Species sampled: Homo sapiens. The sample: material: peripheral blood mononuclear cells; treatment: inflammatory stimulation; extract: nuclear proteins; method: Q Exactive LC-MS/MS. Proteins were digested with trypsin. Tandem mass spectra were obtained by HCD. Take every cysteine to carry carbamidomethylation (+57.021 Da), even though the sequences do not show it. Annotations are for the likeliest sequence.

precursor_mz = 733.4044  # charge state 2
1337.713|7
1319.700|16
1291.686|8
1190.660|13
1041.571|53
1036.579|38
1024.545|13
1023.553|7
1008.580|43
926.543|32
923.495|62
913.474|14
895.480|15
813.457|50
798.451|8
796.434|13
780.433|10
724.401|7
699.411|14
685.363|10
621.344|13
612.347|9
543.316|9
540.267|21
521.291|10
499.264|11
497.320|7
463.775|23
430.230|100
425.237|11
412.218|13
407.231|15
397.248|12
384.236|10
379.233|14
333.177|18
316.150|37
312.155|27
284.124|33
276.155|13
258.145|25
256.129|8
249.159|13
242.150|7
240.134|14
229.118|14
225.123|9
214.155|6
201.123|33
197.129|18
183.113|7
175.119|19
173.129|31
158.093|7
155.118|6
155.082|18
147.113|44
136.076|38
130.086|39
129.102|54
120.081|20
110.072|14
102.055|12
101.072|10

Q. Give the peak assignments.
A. 147.113 is y1 | 276.155 is y2 | 333.177 is y3 | 430.230 is y4 | 543.316 is y5 | 699.411 is y6 | 813.457 is y7 | 407.231 is y7²⁺ | 926.543 is y8 | 463.775 is y8²⁺ | 1041.571 is y9 | 521.291 is y9²⁺ | 621.344 is y11²⁺ | 225.123 is b2 | 312.155 is b3 | 425.237 is b4 | 540.267 is b5 | 923.495 is b8 | 1036.579 is b9 | 1190.660 is b11 | 1319.700 is b12 | 129.102 is y1-H2O | 130.086 is y1-NH3 | 258.145 is y2-H2O | 316.150 is y3-NH3 | 412.218 is y4-H2O | 796.434 is y7-NH3 | 1023.553 is y9-H2O | 1024.545 is y9-NH3 | 612.347 is y11-H2O²⁺ | 197.129 is a2 | 397.248 is a4 | 1008.580 is a9 | 724.401 is parent-H2O²⁺ | 155.082 is internal-PG | 173.129 is internal-LS-CO | 183.113 is internal-LS-H2O | 201.123 is internal-LS | 229.118 is internal-LD | 284.124 is internal-PGE | 384.236 is internal-INR | 497.320 is internal-INRL | 499.264 is internal-DINR | 101.072 is imm(Q) | 102.055 is imm(E)

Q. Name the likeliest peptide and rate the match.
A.
1. [-17.0265]-QLSLDINRLPGEK	confident

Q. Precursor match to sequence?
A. Theory gives m/z 733.4041; the error is then +0.4 ppm.

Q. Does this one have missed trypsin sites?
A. 1, located after R8.

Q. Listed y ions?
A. y1, y2, y3, y4, y5, y6, y7, y8, y9 and y11.

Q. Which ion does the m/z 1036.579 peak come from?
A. m/z 1036.579 represents b9, namely the first 9 residues (QLSLDINRL), charge 1+.